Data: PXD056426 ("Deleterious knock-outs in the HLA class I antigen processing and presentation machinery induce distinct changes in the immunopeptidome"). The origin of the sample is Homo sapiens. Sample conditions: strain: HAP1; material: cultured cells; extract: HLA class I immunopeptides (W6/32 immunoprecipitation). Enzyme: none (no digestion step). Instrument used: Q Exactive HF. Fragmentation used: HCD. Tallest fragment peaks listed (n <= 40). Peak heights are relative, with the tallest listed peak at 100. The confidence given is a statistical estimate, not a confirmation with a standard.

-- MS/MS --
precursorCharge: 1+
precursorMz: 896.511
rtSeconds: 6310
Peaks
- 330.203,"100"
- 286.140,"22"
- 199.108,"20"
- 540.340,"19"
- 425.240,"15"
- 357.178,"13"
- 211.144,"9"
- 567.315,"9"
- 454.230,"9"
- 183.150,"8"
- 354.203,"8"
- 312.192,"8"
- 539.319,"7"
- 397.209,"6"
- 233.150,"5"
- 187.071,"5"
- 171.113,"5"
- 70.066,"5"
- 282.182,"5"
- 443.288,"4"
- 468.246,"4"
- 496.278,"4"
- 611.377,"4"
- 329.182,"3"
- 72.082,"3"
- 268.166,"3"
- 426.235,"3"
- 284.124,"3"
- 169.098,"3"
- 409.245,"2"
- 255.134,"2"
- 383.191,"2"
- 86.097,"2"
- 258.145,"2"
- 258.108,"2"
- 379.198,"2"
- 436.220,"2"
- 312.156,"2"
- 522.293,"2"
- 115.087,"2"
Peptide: GEVAPLPTL
Confidence in the match: confident
Modifications: none; Formula: C41H69N9O13; Explained intensity: 86%; Cleavages seen: 6 of 8; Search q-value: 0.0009; Source protein: Methylcytosine dioxygenase TET1 (TET1, Q8NFU7); Organism: Homo sapiens; Neutral mass: 895.504 Da; Order not fixed by the main ion series: G1-E2, T8-L9
Identified fragments: 70.066: imm. P; 72.082: imm. V; 86.097: imm. L/I; 169.098: AP internal; 171.113: VA internal; 183.150: PL-28 internal; 187.071: b_2; 199.108: PT internal; 211.144: PL internal; 233.150: y_2; 258.145: a_3; 268.166: VAP internal; 282.182: APL internal; 286.140: b_3; 312.192: y_3-18; 329.182: a_4; 330.203: y_3; 357.178: b_4; 397.209: EVAP internal; 409.245: PLPT internal; 426.235: a_5; 436.220: b_5-18; 443.288: y_4; 454.230: b_5; 539.319: a_6; 540.340: y_5; 567.315: b_6; 611.377: y_6